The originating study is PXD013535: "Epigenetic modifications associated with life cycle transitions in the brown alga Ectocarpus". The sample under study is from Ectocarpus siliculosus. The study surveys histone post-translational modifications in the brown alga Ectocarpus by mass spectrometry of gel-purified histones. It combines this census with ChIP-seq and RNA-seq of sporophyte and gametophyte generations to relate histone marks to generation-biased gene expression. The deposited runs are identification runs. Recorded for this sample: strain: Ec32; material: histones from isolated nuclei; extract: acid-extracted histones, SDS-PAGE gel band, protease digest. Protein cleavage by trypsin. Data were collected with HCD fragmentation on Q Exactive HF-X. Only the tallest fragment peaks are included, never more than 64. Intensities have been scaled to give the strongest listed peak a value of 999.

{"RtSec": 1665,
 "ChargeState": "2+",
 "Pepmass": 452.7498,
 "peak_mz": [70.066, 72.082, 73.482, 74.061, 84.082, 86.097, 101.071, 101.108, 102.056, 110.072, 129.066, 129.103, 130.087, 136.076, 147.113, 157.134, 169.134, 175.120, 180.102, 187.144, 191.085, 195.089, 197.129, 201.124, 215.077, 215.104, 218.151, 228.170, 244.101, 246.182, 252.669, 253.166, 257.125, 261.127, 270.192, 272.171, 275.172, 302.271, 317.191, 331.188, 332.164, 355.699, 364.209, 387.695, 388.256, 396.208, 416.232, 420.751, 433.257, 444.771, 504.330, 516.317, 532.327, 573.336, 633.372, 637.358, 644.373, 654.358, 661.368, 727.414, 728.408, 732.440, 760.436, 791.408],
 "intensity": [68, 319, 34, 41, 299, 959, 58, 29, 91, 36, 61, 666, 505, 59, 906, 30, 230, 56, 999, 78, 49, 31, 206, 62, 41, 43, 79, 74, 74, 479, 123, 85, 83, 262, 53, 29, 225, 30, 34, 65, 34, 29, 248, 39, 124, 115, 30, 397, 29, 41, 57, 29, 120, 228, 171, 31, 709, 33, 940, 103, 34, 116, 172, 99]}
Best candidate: LM[+15.9949]AGQLGAK
Estimated confidence: very high, 99%
Modified residues: oxidation on M2
Bond coverage: 8 of 8
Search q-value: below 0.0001
Taxon: Ectocarpus siliculosus
Labelled peaks: y1 = 147.11 | y2 = 218.15 | y3 = 275.17 | y4 = 388.26 | y5 = 516.32 | y6 = 573.34 | y7 = 644.37 | y8 = 791.41 | y8^2 = 396.21 | b2 = 261.13 | b3 = 332.16 | y1-18 = 129.10 | y1-17 = 130.09 | y2-17 = 201.12 | y8-64 = 727.41 | y8-64^2 = 364.21 | y8-17^2 = 387.70 | b2-64 = 197.13 | precursor-64^2 = 420.75 | int. AGQ = 257.13 | Imm-K-17 = 84.08 | Imm-L/I = 86.10 | Imm-Q = 101.07 | Imm-K = 101.11